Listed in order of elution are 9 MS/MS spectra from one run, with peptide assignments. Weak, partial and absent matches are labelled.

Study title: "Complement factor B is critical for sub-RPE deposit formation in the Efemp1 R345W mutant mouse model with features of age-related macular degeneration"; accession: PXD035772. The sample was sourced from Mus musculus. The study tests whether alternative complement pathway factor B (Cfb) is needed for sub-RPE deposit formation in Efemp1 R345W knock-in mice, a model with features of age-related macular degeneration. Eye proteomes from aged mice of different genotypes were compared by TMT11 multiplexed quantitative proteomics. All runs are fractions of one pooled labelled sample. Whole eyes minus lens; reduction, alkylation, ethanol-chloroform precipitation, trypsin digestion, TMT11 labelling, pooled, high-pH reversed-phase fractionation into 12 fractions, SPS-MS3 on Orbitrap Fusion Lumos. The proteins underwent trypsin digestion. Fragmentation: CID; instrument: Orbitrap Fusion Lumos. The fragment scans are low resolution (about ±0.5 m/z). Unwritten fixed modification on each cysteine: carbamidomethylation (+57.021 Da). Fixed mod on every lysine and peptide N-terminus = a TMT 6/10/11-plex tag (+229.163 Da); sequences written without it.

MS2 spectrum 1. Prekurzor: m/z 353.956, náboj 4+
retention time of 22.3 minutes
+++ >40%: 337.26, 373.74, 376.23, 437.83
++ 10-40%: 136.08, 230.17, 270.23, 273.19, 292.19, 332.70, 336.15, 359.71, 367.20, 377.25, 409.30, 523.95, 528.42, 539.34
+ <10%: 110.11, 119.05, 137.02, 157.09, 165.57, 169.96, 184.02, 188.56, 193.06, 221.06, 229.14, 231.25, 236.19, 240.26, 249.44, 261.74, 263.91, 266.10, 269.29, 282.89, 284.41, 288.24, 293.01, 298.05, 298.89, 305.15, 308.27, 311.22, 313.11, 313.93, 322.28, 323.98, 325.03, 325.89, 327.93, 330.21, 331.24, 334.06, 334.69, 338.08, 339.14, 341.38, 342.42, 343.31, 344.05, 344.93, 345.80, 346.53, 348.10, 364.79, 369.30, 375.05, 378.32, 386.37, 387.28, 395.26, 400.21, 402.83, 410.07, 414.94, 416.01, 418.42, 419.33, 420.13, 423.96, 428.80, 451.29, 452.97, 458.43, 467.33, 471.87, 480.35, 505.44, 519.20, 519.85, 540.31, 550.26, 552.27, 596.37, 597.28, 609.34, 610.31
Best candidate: HLEHAGYK [0.99]
PTMs: only the fixed ones | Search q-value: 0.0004
Peak assignments: imm(H) at 110.11, imm(Y) at 136.08, y2++ at 270.23, b5+++ at 273.19, b6+++ at 292.19, b1+ at 367.20, b4++ at 373.74, y1+ at 376.23, y1+ isotope at 377.25, b5++ at 409.30, b6++ at 437.83, y6++ at 467.33, b2+ at 480.35, y7++ at 523.95, y2+ at 539.34, y2+ isotope at 540.31, y3+ at 596.37, y3+ isotope at 597.28, b3+ at 609.34, b3+ isotope at 610.31

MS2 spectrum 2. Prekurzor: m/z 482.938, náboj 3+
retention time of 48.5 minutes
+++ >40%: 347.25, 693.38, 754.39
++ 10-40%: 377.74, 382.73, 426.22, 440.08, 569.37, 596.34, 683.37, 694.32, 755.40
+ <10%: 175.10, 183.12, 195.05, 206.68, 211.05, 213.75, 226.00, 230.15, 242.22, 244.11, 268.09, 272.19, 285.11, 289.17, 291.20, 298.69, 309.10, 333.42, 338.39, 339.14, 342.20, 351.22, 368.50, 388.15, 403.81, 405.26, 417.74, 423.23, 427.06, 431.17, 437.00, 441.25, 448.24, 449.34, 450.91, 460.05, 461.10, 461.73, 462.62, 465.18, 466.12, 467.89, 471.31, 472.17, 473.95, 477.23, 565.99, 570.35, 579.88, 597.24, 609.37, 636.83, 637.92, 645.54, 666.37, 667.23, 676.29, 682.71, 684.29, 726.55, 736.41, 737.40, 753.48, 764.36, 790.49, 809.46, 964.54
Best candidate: RPPPSDGPPAAR [0.45]; none of these [0.55]
Peak assignments: y1+ at 175.10, b2++ at 242.22, y7++ at 342.20, b5++ at 382.73, b6++ at 440.08, prec-H2O+++ at 477.23, b11++ at 636.83, y7+ at 683.37, y7+ isotope at 684.29

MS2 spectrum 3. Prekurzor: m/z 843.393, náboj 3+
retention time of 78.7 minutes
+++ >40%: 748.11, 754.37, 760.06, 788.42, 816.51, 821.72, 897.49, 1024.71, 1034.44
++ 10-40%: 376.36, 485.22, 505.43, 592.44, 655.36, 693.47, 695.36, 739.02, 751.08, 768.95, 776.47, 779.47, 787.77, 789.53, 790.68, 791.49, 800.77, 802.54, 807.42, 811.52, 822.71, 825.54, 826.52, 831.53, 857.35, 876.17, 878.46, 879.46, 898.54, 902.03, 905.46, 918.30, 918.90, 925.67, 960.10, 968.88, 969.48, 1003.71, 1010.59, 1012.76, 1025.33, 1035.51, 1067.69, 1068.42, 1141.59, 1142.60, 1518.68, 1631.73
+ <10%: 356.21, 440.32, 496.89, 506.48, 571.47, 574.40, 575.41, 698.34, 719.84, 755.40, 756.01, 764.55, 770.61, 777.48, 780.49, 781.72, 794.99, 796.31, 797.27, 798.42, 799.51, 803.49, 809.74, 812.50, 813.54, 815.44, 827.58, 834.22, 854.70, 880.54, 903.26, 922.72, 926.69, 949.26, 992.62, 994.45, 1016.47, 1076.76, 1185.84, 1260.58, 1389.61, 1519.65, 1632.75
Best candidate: ESESDQEPEEEIGM[Oxidation]TSEK [0.99]
PTMs: oxidation on M14 | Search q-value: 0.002
Peak assignments: y1+ at 376.36, y2+ at 505.43, y2+ isotope at 506.48, y3-H2O+ at 574.40, y3+ at 592.44, y4+ at 693.47, b10++ at 695.36, y11-H2O++ at 739.02, y11++ at 748.11, b11-H2O++ at 751.08, b11++ at 760.06, b12-H2O++ at 807.42, b12++ at 816.51, y6+ at 897.49, y6+ isotope at 898.54, b6+ at 905.46, b15-H2O++ at 960.10, y7-H2O+ at 992.62, b16-H2O++ at 1003.71, y7+ at 1010.59, b16++ at 1012.76, b7-H2O+ at 1016.47, b7+ at 1034.44, b7+ isotope at 1035.51, b9+ at 1260.58, b10+ at 1389.61, b11+ at 1518.68, b11+ isotope at 1519.65, b12+ at 1631.73, b12+ isotope at 1632.75

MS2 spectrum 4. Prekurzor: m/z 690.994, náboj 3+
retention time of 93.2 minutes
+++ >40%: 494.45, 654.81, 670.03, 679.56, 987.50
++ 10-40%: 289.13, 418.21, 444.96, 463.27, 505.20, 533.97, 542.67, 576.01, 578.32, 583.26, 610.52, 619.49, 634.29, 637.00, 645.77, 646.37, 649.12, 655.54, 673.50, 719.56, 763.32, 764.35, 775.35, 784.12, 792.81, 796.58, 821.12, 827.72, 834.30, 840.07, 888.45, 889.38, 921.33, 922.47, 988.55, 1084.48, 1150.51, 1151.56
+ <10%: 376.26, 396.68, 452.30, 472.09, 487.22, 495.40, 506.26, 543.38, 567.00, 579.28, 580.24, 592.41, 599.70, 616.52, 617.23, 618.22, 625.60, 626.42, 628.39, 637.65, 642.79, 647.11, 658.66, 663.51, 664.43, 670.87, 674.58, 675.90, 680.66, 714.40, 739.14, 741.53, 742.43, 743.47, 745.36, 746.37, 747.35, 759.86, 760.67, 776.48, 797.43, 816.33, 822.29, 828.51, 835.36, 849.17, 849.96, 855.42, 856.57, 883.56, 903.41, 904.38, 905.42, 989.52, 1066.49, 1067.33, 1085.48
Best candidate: TEEGEIVYSAEESENR [0.99]
PTMs: only the fixed ones | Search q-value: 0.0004
Peak assignments: y2+ at 289.13, y3+ at 418.21, y4-H2O+ at 487.22, b7++ at 494.45, y4+ at 505.20, y4+ isotope at 506.26, y9++ at 542.67, b8++ at 576.01, y10-H2O++ at 583.26, y10++ at 592.41, b9-H2O++ at 610.52, y5-NH3+ at 617.23, b9++ at 619.49, y5+ at 634.29, b10-H2O++ at 645.77, b4+ at 646.37, y11++ at 649.12, b10++ at 654.81, b11++ at 719.56, y6+ at 763.32, y6+ isotope at 764.35, b5+ at 775.35, b5+ isotope at 776.48, b12++ at 784.12, y7-H2O+ at 816.33, b13++ at 827.72, y7+ at 834.30, y7+ isotope at 835.36, b6+ at 888.45, b6+ isotope at 889.38, y8-H2O+ at 903.41, y8-NH3+ at 904.38, y8-NH3+ isotope at 905.42, y8+ at 921.33, y8+ isotope at 922.47, b7+ at 987.50, b7+ isotope at 988.55, y9-H2O+ at 1066.49, y9+ at 1084.48, y9+ isotope at 1085.48, b8+ at 1150.51, b8+ isotope at 1151.56

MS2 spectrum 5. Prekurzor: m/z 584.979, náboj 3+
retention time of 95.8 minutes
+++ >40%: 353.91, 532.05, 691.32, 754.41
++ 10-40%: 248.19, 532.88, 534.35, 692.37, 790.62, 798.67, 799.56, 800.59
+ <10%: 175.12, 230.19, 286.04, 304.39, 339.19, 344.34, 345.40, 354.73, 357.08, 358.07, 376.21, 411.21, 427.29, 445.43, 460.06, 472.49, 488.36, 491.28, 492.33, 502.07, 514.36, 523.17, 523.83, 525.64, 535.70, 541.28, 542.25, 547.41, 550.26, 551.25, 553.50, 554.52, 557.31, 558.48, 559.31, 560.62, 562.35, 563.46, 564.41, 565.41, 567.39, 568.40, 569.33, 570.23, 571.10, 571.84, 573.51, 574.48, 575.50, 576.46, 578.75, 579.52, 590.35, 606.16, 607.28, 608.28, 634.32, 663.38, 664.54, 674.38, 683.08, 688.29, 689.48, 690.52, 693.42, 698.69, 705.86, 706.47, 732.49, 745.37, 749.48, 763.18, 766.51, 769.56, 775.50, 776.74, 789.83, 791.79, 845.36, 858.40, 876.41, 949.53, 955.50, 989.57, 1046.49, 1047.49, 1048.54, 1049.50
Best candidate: NFAEPGSDVYLRR [0.99]
PTMs: only the fixed ones | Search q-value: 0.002
Peak assignments: y1+ at 175.12, b1+ at 344.34, y5++ at 353.91, b2+ at 491.28, y9-H2O++ or y9-NH3++ at 523.17, y9++ at 532.05, a3+ at 534.35, b3+ at 562.35, y4+ at 607.28, b4+ at 691.32, b4+ isotope at 692.37, y5+ at 706.47, b8+ at 1047.49, b8+ isotope at 1048.54

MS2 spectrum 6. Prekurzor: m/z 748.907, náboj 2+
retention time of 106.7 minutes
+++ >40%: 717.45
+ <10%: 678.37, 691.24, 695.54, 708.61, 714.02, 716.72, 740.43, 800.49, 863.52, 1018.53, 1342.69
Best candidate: SVFQVSQM[Oxidation]VAR [0.60]; none of these [0.40]
Peak assignments: -

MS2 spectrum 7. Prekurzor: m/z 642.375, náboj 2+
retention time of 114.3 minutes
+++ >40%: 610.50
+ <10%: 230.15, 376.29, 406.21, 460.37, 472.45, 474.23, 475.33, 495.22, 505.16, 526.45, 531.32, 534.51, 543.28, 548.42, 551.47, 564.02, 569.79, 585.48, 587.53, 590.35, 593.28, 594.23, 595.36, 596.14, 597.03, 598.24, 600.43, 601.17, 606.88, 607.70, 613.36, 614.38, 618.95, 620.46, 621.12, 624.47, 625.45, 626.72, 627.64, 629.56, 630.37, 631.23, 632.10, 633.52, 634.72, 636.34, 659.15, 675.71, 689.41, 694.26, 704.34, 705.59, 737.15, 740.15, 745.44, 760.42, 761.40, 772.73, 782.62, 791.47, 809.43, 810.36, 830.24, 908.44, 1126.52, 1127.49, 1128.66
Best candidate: M[Oxidation]FAVDVK [0.90]
PTMs: oxidation on M1 | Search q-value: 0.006
Peak assignments: y1+ at 376.29, y2+ at 475.33, y3+ at 590.35, b3+ at 595.36, prec-H2O++ at 633.52, b5+ at 809.43, b5+ isotope at 810.36

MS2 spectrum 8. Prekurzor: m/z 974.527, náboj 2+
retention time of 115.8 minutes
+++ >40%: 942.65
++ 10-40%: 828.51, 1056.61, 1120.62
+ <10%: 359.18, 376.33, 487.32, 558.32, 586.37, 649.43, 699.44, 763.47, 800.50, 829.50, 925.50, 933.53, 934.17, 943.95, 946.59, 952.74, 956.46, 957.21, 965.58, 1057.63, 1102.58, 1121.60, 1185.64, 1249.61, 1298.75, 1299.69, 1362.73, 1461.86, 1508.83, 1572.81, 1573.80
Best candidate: EQVLEPM[Oxidation]LNGTDK [0.99]
PTMs: oxidation on M7 | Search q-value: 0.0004
Peak assignments: y1+ at 376.33, b2+ at 487.32, b3+ at 586.37, y4+ at 649.43, b4+ at 699.44, y5+ at 763.47, b5+ at 828.51, b5+ isotope at 829.50, y8-H2O+ at 1102.58, y8+ at 1120.62, y8+ isotope at 1121.60, b8+ at 1185.64, y9+ at 1249.61, y10+ at 1362.73

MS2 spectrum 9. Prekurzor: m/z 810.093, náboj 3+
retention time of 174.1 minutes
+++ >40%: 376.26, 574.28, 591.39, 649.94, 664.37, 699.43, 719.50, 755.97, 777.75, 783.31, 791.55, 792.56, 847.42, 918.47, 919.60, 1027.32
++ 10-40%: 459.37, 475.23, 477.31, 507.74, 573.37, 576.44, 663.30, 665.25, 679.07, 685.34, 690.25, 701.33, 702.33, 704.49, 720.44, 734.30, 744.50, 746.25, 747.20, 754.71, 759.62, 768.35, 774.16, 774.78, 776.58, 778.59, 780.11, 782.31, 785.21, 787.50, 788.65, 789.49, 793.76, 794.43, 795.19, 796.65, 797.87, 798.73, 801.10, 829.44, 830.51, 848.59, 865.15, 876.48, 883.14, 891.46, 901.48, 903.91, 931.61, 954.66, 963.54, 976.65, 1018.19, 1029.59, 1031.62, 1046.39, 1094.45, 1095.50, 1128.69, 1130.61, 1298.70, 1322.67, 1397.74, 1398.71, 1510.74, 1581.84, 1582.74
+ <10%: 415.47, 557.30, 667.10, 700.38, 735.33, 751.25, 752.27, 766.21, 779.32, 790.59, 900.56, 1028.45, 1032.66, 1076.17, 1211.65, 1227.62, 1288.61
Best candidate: FTSVPDSMGM[Oxidation]VLAQQNTK [0.80]; FTSVPDSM[Oxidation]GMVLAQQNTK [0.20]
The doubt is over which residue is modified.
Peak assignments under the best match: y1+ at 376.26, y2+ at 477.31, y3-H2O+ at 573.37, y3-NH3+ at 574.28, b9++ at 576.44, y3+ at 591.39, b10++ at 649.94, b4+ at 664.37, b4+ isotope at 665.25, b11++ at 699.43, y4+ at 719.50, y4+ isotope at 720.44, b12++ at 755.97, b13++ at 791.55, y5-H2O+ at 829.44, y5+ at 847.42, y5+ isotope at 848.59, b6+ at 876.48, y14++ at 883.14, y6-NH3+ at 901.48, y6+ at 918.47, b15++ at 919.60, b7+ at 963.54, b16++ at 976.65, b17++ at 1027.32, y7+ at 1031.62, y7+ isotope at 1032.66, b8+ at 1094.45, b8+ isotope at 1095.50, y8+ at 1130.61, b11+ at 1397.74, b11+ isotope at 1398.71, b12+ at 1510.74, b13+ at 1581.84, b13+ isotope at 1582.74